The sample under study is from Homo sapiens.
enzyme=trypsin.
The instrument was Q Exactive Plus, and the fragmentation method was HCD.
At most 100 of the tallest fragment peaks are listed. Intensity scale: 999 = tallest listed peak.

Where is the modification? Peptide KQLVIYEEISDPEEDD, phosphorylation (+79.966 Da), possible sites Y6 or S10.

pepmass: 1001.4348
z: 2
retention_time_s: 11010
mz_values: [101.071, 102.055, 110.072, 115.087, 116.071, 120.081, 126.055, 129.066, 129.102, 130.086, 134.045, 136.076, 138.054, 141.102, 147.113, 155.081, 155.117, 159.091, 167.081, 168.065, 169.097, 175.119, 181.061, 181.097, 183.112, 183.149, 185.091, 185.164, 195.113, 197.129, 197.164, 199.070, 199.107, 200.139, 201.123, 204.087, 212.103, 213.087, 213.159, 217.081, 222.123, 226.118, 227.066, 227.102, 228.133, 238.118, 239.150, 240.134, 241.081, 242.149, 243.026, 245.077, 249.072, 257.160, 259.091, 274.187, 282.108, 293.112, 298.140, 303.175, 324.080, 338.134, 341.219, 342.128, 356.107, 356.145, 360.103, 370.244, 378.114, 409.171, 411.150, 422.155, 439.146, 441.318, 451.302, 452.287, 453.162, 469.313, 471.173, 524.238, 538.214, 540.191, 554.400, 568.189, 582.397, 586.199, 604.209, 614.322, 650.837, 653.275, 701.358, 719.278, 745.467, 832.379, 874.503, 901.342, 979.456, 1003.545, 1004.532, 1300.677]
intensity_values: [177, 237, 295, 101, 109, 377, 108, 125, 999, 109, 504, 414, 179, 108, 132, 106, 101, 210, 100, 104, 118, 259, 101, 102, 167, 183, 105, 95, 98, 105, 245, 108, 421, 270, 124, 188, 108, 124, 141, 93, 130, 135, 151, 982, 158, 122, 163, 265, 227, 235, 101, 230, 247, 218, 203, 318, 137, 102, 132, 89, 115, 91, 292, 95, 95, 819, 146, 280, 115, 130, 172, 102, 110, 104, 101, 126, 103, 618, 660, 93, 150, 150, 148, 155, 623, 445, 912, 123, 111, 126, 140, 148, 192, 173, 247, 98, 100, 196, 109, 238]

Position of the modification: S10. Written out: KQLVIYEEIS[Phospho]DPEEDD. The fragment evidence, b6 at 745.467, b7 at 874.503 and b8 at 1003.545, agrees with S10 but not with Y6.

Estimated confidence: 99%
Interpreted peaks: 604.21 [y5]; 356.15 [int PEE]; 471.17 [int DPEE]; 582.40 [b5]; 469.31 [b4]; 134.05 [y1]; 586.20 [y5-H2O]; 136.08 [Imm-Y]; 341.22 [int QLV]; 370.24 [b3]; 240.13 [b2-NH3]; 874.50 [b7]; 249.07 [y2]; 1300.68 [b11-H3PO4]; 102.06 [Imm-E]; 257.16 [b2]; 1003.55 [b8]; 745.47 [b6]; 101.07 [Imm-Q]; 239.15 [b2-H2O]; 554.40 [a5]; 360.10 [y3-H2O]; 452.29 [b4-NH3]; 378.11 [y3]; 650.84 [b11-H3PO4^2]; 441.32 [a4]; 422.16 [int YEE]; 451.30 [b4-H2O]; 901.34 [y8-H3PO4]; 342.13 [int DPE]; 338.13 [int PEE-H2O]